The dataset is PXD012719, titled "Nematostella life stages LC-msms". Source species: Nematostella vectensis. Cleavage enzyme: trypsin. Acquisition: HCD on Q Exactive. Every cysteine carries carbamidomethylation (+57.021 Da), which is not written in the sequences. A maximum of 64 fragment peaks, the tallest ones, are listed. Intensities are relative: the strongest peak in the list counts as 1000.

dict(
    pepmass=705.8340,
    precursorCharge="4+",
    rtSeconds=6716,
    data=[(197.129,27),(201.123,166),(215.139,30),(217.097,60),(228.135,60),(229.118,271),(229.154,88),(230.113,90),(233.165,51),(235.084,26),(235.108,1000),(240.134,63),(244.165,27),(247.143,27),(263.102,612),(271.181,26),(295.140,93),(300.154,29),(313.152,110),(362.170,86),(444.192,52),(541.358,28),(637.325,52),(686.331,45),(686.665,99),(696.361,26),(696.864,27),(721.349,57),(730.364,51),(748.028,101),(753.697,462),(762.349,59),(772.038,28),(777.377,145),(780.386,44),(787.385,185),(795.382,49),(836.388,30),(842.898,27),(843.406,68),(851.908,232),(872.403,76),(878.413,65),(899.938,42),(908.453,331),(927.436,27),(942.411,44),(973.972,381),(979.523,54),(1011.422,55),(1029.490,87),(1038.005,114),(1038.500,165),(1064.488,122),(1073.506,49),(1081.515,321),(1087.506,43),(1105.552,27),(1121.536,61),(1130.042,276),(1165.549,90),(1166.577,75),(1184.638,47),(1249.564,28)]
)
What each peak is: 201.123 = VE-CO internal, 229.118 = VE internal, 235.108 = a2, 247.143 = FV internal, 263.102 = b2, 271.181 = y4(2+), 295.140 = PSQ-H2O internal, 300.154 = VEA internal, 313.152 = PSQ internal, 362.170 = b3, 444.192 = PSQM internal, 541.358 = y4, 637.325 = y9(2+), 721.349 = y16(3+), 730.364 = y10(2+), 753.697 = y17(3+), 777.377 = y18(3+), 787.385 = y11(2+), 842.898 = y12-H2O(2+), 851.908 = y12(2+), 899.938 = y13-NH3(2+), 908.453 = y13(2+), 973.972 = y14(2+), 1029.490 = y15-NH3(2+), 1038.005 = y15(2+), 1038.500 = y15(2+) M+1, 1081.515 = y16(2+), 1121.536 = y17-NH3(2+), 1130.042 = y17(2+), 1165.549 = y18(2+)
Match: DFVEAPSQMLENWCWEKEPLRR
Reliability: very high
PTMs: only the fixed ones
Elemental formula: C125H186N34O37S2
Calculated mass: 2819.3160 Da
Error: -3.2 ppm
Matched intensity: 76%
Bonds covered: 13 of 21
Source protein: Peptidase M3A/M3B catalytic domain-containing protein (NEMVEDRAFT_v1g178888, A7RJZ8)
Observed mass: 2819.307 Da
Order taken from the database: D1-F2, C14-E18, P19-R22